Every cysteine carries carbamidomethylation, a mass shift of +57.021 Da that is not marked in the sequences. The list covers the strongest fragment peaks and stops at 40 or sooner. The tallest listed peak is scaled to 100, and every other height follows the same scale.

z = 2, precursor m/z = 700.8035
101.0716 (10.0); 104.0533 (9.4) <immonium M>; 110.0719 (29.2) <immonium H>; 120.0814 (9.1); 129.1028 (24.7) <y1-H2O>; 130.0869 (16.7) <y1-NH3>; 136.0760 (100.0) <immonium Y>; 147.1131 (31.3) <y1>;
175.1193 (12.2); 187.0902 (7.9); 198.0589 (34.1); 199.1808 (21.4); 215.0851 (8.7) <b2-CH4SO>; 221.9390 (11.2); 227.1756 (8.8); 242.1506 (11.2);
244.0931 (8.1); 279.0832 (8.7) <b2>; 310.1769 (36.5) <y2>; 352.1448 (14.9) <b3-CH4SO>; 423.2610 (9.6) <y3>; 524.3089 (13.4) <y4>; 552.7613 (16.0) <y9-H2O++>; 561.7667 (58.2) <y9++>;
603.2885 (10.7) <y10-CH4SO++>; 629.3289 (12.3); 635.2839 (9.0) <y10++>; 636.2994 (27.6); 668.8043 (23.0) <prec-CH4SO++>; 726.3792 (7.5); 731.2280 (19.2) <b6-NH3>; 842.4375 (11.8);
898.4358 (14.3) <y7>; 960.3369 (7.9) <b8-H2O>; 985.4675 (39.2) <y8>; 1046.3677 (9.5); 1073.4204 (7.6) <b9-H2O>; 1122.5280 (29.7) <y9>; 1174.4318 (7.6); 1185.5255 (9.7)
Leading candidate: MM[+15.9949]HSNMETLYK - probable, 90%; M[+15.9949]MHSNMETLYK - outside chance, 10%
Localization is not certain.
Mods: oxidation on M2
Formula: C58H93N15O19S3
Calculated mass: 1399.5934 Da
Explained intensity: 71%
Bonds covered: 8 of 10
Neutral mass: 1399.592 Da

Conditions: Sample source (organism): Homo sapiens. The peptides result from digestion with trypsin. Fragmentation method: HCD.